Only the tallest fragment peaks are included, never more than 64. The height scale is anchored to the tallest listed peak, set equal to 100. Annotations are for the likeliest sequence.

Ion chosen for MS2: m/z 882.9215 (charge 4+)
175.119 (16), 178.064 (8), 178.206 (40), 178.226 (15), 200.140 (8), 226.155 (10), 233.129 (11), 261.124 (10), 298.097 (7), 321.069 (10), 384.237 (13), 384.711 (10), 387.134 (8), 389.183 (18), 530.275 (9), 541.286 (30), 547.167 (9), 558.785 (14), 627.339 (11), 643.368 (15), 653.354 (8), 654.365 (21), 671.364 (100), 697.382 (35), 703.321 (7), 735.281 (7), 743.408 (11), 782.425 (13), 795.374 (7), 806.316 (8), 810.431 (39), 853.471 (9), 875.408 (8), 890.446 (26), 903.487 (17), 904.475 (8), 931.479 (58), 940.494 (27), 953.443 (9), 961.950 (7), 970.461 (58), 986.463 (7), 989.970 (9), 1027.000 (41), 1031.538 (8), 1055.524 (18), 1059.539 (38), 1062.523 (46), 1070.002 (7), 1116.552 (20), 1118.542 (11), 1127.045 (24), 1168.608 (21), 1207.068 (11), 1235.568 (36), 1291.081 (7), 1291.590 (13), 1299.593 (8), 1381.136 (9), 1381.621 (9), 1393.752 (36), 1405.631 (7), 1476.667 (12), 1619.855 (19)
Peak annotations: 175.119: y1; 541.286: y4; 654.365: y5; 782.425: y6; 853.471: y7; 940.494: y8; 1055.524: y9; 1168.608: y10; 1393.752: y12; 697.382: y12++; 1619.855: y14; 810.431: y14++; 890.446: y15++; 970.461: y16++; 1027.000: y17++; 1062.523: y18++; 1127.045: y19++; 1207.068: y20++; 1235.568: y21++; 1299.593: y22++; 1381.136: y23++; 953.443: y24+++; 384.237: b3; 671.364: b5; 384.711: b6++; 931.479: b7; 1059.539: b8; 530.275: b8++; 1116.552: b9; 558.785: b9++; 1405.631: b11; 703.321: b11++; 1476.667: b12; 795.374: b13++; 875.408: b14++; 961.950: y16-NH3++; 1118.542: y19-NH3++; 1291.081: y22-NH3++; 653.354: b5-H2O; 200.140: a2; 643.368: a5; 903.487: a7; 1031.538: a8; 226.155: int. PK; 233.129: int. PY-CO; 261.124: int. PY; 321.069: int. C[Carbamidomethyl]C[Carbamidomethyl]; 387.134: int. C[Carbamidomethyl]PE; 389.183: int. PYQ; 547.167: int. C[Carbamidomethyl]C[Carbamidomethyl]PE; 735.281: int. PYQGC[Carbamidomethyl]E; 1291.590: y22-NH3++ M+1
Proposed peptide: NLRWTPYQGC[Carbamidomethyl]EALC[Carbamidomethyl]C[Carbamidomethyl]PEPKLDSAQITQHR
Assignment confidence: 99%
Modifications: carbamidomethylation on C10, carbamidomethylation on C14 and carbamidomethylation on C15
Molecular formula: C150H234N46O47S3
Theoretical neutral mass: 3527.6497 Da
Error: +2.0 ppm
Share of listed intensity explained: 88%
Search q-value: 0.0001
Order not shown by the fragments: N1-R3, W4-T5, P16-E17, P18-K19, T26-H28

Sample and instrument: Sample origin: Macaca mulatta. Experimental condition: material: depleted plasma; health: cortical injury of primary motor cortex; time: 14 days after injury (before second infusion). enzyme=trypsin. Instrument: Orbitrap Fusion Lumos (fragmentation by HCD).